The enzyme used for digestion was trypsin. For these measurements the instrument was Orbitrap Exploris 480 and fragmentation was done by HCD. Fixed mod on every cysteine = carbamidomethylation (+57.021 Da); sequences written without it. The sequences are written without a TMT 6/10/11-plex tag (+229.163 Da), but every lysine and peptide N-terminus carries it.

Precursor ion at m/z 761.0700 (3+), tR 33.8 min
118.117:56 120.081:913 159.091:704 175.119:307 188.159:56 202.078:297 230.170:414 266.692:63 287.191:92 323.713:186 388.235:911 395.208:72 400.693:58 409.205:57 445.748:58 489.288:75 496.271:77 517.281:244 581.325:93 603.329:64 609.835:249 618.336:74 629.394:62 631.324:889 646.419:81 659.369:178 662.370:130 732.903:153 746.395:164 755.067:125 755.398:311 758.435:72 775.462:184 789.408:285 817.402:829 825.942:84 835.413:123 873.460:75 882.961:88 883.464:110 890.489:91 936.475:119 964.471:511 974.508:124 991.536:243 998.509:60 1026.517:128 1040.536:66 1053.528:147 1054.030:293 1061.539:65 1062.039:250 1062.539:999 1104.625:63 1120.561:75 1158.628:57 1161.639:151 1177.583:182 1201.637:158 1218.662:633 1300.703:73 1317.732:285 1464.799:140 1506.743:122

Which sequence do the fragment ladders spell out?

Precursor m/z 761.0700, charge 3+, neutral mass 2280.188 Da.

The y series goes from the C-terminus, and its starting value is water plus a proton (19.018):
y1 175.119: +156.101 = R
y3 646.419: +471.300 = perhaps K(+229.16) + N (order unknown)
y4 775.462: +129.043 = E
y5 890.489: +115.027 = D
y6 991.536: +101.047 = T
y7 1104.625: +113.089 = L/I
y8 1161.639: +57.014 = G
y9 1218.662: +57.023 = G
y10 1317.732: +99.070 = V
y11 1464.799: +147.067 = F
MH+ - last y ion: 816.40 = an unassigned stretch

Reading the b ions from the N-terminus, with a proton (1.007) as the start:
b1 287.191: +286.184 = G with the terminal +229.16
b2 388.235: +101.044 = T
b3 517.281: +129.046 = E
b4 631.324: +114.043 = N
b5 817.402: +186.078 = W
b6 964.471: +147.069 = F
b ion 1120.561: +156.090 = perhaps R, or G + V (order unknown)
b ion 1177.583: +57.022 = G
b ion 1506.743: +329.160 = an unassigned stretch

These steps get as far as GTENWFVGGLTDE[471.300 Da]R, leaving the gaps open. Each L may be isoleucine.

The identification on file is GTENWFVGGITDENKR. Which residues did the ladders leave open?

- NK(+229.16): calculated 471.301, observed 471.300
The whole peptide comes to 2280.190 Da, against 2280.188 measured.

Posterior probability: 99%
Annotation: {"y1 +R": 175.12, "y2 2+ +K": 266.69, "y3 +N": 646.42, "y3 2+": 323.71, "y4 +E": 775.46, "y5 +D": 890.49, "y5 2+": 445.75, "y6 +T": 991.54, "y6 2+": 496.27, "y7 +I": 1104.63, "y8 +G": 1161.64, "y8 2+": 581.33, "y9 +G": 1218.66, "y9 2+": 609.84, "y10 +V": 1317.73, "y10 2+": 659.37, "y11 +F": 1464.80, "y11 2+": 732.90, "y12 2+ +W": 825.94, "y13 2+ +N": 882.96, "b1 +G": 287.19, "b2 +T": 388.24, "b3 +E": 517.28, "b4 +N": 631.32, "b5 +W": 817.40, "b6 +F": 964.47, "b8 +VG": 1120.56, "b9 +G": 1177.58, "b12 +ITD": 1506.74, "y3-NH3": 629.39, "y4-NH3": 758.44, "y5-NH3": 873.46, "y6-NH3": 974.51, "y9-NH3": 1201.64, "y10-NH3": 1300.70, "a3": 489.29, "a4": 603.33, "a5": 789.41, "a6": 936.48, "parent-H2O 3+": 755.07, "parent-NH3 3+": 755.40, "F immonium": 120.08, "W immonium": 159.09, "cleaved tag": 230.17, "y13 2+ isotope": 883.46}